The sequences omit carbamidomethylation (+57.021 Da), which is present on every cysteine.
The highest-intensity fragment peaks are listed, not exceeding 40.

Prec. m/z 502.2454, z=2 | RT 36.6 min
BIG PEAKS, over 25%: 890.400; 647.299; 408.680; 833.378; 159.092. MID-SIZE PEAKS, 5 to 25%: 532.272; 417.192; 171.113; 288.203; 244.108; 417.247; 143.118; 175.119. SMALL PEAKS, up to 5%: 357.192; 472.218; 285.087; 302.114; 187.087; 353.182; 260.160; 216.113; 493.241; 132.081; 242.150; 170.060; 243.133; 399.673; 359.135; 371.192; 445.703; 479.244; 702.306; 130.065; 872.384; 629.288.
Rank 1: LGWDDELR (confidence 99%)
Chemical formula: C44H66N12O15; Calculated monoisotopic mass: 1002.4771 Da; Error: -0.8 ppm; Explained intensity: 94%; Bonds covered: 7 of 7; Observed mass: 1002.476 Da
Identified fragments: [(175.12, "y1"), (288.20, "y2"), (417.25, "y3"), (532.27, "y4"), (647.30, "y5"), (833.38, "y6"), (417.19, "y6(2+)"), (890.40, "y7"), (445.70, "y7(2+)"), (171.11, "b2"), (357.19, "b3"), (472.22, "b4"), (629.29, "y5-H2O"), (408.68, "y6-NH3(2+)"), (872.38, "y7-H2O"), (143.12, "a2"), (493.24, "parent-H2O(2+)"), (216.11, "GW-CO internal"), (243.13, "EL internal"), (244.11, "GW internal"), (302.11, "WD internal"), (359.14, "GWD internal"), (159.09, "immonium W")]

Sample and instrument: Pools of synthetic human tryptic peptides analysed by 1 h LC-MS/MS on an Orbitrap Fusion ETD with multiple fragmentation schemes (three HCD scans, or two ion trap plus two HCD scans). Fragmentation: HCD. These are synthetic peptides, not a digest.